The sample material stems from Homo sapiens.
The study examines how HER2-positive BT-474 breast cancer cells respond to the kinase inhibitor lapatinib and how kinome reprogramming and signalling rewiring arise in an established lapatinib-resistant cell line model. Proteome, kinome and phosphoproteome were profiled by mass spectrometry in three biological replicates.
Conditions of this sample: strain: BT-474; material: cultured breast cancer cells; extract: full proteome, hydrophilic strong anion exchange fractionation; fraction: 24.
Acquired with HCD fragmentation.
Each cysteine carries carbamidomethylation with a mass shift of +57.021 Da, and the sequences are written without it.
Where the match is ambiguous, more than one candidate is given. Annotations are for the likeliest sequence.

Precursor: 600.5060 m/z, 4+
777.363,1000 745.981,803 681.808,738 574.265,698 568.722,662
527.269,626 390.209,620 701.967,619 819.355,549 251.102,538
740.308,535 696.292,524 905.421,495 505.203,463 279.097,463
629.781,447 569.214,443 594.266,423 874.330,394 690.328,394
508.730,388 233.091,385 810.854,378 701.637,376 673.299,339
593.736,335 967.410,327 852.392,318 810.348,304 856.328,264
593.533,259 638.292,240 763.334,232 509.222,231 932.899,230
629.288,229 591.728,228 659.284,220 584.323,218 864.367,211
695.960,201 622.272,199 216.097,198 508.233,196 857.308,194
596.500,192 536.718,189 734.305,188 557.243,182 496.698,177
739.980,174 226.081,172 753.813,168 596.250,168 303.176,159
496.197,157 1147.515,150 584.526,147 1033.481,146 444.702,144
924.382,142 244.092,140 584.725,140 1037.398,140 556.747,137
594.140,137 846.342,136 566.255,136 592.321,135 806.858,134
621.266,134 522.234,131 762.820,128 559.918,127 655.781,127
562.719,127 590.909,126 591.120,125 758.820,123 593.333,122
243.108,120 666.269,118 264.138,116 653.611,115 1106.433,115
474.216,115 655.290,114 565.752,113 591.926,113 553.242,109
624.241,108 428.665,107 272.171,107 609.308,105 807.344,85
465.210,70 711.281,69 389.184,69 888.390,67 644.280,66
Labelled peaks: {"777.363": "y6", "745.981": "y18+++", "681.808": "y11++", "574.265": "y9++", "527.269": "y4", "390.209": "y3", "251.102": "a2", "905.421": "y7", "279.097": "b2", "629.781": "y10-NH3++", "874.330": "b7", "690.328": "y5", "508.730": "y8-NH3++", "673.299": "y5-NH3", "856.328": "b7-H2O", "638.292": "y10++", "763.334": "y12++", "509.222": "y12+++", "932.899": "y15++", "629.288": "y10-H2O++", "864.367": "y14++", "622.272": "y15+++", "216.097": "int(SQ)", "508.233": "y8-H2O++", "857.308": "b7-NH3", "596.500": "parent-NH3++++ iso1", "596.250": "parent-NH3++++", "303.176": "y2", "1147.515": "y9", "1033.481": "y8", "444.702": "y7-NH3++", "924.382": "y15-NH3++", "244.092": "int(DQ)", "1037.398": "b8", "846.342": "b14-H2O++", "566.255": "y9-NH3++ iso1", "806.858": "y13++", "562.719": "b9++", "243.108": "int(QN)", "264.138": "y4++", "565.752": "y9-NH3++", "428.665": "b7-H2O++", "389.184": "y6++", "888.390": "y7-NH3"}
Sequence: YDQQHDSYSQNQQSYHSQR
Probability: 0.99
Molecular formula: C99H139N33O38 | Bond coverage: 16 of 18 | Protein: TATA-binding protein-associated factor 2N (TAF15, Q92804) | Precursor neutral mass: 2397.995 Da